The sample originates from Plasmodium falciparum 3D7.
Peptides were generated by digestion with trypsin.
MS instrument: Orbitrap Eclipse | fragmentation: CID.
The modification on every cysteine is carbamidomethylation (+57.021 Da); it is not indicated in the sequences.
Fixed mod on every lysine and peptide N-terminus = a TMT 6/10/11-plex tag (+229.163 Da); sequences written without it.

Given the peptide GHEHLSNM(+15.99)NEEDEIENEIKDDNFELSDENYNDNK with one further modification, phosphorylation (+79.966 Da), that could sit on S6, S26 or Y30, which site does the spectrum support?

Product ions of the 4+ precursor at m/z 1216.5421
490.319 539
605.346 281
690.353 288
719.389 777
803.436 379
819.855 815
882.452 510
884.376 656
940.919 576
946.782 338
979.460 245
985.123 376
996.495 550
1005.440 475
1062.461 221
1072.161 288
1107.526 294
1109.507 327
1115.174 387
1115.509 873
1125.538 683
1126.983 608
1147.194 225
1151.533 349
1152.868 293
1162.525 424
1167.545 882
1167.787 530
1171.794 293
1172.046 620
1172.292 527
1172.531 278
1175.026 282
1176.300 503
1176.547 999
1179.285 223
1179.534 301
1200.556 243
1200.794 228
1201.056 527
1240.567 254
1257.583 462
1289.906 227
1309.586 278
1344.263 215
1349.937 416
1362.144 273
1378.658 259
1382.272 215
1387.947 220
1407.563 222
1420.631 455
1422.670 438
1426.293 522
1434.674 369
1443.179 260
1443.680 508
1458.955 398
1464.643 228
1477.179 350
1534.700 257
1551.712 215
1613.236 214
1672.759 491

site: S26 | peptide: GHEHLSNM(+15.99)NEEDEIENEIKDDNFELS(+79.97)DENYNDNK. Fits S26, not Y30: y5 at 882.452, y6 at 996.495 and y7 at 1125.538. The site that agrees with b12 2+ at 819.855, b13 2+ at 884.376 and b17 2+ at 1126.983 is S26 and not S6.

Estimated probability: 99%
Fragment annotation: [(490.32, "y2"), (605.35, "y3"), (690.35, "b4"), (719.39, "y4"), (803.44, "b5"), (819.86, "b12 2+"), (882.45, "y5"), (884.38, "b13 2+"), (940.92, "b14 2+"), (946.78, "b20 3+"), (979.46, "y6-NH3"), (985.12, "b21 3+"), (996.50, "y6"), (1005.44, "b15 2+"), (1062.46, "b16 2+"), (1072.16, "b23 3+"), (1107.53, "y7-H2O"), (1115.17, "b24 3+"), (1115.51, "b24 3+ iso1"), (1125.54, "y7"), (1126.98, "b17 2+"), (1152.87, "b25 3+"), (1240.57, "y8"), (1309.59, "y9-H3PO4"), (1362.14, "b19 2+"), (1378.66, "y19-H3PO4 2+"), (1382.27, "b30 3+"), (1407.56, "y9"), (1422.67, "y10-H3PO4"), (1443.18, "y20-H3PO4 2+"), (1443.68, "y20-H3PO4 2+ iso1"), (1477.18, "b21 2+"), (1551.71, "y11-H3PO4"), (1613.24, "y22 2+")]